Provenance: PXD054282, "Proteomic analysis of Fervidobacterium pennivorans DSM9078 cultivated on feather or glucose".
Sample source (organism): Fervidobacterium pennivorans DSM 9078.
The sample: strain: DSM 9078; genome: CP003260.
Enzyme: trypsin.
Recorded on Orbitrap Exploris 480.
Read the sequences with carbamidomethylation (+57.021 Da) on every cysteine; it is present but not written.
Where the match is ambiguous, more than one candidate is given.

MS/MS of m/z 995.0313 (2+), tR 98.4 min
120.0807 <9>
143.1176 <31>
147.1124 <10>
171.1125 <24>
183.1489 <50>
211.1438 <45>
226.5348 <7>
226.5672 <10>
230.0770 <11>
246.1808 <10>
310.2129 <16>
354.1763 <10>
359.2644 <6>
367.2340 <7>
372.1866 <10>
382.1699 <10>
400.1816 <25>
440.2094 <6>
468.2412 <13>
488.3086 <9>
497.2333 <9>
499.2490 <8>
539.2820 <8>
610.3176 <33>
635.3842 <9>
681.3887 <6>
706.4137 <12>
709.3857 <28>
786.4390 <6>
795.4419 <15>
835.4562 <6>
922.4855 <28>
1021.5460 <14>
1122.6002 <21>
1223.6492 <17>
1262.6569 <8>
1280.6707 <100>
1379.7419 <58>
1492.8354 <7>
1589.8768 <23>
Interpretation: GLGGDPIVGTTVSEAFEIVK
ID confidence: confident
Modified residues: none | Explained intensity: 91% | Protein match: Succinyl-CoA synthetase, alpha subunit (Ferpe_0306, H9UAA4) | Residues: 172-191 | Organism: Fervidobacterium pennivorans | Precursor neutral mass: 1988.048 Da | Residues the ladder does not order: G1-L2, G3-D5, A15-F16
Annotation: 120.0807 [immonium F]; 143.1176 [a2]; 147.1124 [y1]; 171.1125 [b2]; 183.1489 [PI-CO internal]; 211.1438 [PI internal]; 230.0770 [GGD internal]; 246.1808 [y2]; 310.2129 [PIV internal]; 359.2644 [y3]; 367.2340 [PIVG internal]; 372.1866 [a5]; 382.1699 [b5-H2O]; 400.1816 [b5]; 488.3086 [y4]; 497.2333 [b6]; 610.3176 [b7]; 681.3887 [a8]; 706.4137 [y6]; 709.3857 [b8]; 786.4390 [y15-H2O++]; 795.4419 [y15++]; 835.4562 [y7]; 922.4855 [y8]; 1021.5460 [y9]; 1122.6002 [y10]; 1223.6492 [y11]; 1262.6569 [y12-H2O]; 1280.6707 [y12]; 1379.7419 [y13]; 1492.8354 [y14]; 1589.8768 [y15]